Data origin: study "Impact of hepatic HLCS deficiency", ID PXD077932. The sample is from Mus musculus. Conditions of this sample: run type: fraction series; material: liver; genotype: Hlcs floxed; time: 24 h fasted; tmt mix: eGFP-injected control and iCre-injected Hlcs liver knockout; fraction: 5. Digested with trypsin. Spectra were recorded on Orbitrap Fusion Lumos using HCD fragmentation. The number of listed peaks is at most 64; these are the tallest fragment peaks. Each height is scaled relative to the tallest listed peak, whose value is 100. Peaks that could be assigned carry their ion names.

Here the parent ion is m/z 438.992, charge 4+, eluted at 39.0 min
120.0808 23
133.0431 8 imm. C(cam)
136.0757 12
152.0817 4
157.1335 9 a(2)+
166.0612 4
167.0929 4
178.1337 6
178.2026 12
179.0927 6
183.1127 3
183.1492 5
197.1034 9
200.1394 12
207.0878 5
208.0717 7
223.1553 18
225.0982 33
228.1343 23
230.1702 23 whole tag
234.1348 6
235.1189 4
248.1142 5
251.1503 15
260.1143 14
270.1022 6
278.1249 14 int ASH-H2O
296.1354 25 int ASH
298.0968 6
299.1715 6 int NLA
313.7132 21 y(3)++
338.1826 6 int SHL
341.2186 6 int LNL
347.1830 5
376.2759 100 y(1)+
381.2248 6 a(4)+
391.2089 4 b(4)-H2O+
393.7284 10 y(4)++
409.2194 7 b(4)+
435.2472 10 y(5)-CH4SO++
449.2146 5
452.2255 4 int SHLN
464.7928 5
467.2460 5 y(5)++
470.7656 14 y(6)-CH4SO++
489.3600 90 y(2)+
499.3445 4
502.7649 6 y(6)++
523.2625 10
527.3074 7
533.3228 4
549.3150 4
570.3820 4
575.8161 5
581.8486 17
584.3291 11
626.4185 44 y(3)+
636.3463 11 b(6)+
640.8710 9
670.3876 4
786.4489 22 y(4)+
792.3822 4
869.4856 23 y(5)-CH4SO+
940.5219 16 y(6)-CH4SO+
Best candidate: LASHLNLAM(ox)C(cam)HLK(tmt)
Reliability: confident, 99%
Matched intensity: 59%
Protein's organism: Mus musculus
Order not fixed by the main ion series: L1-H4, L5-N6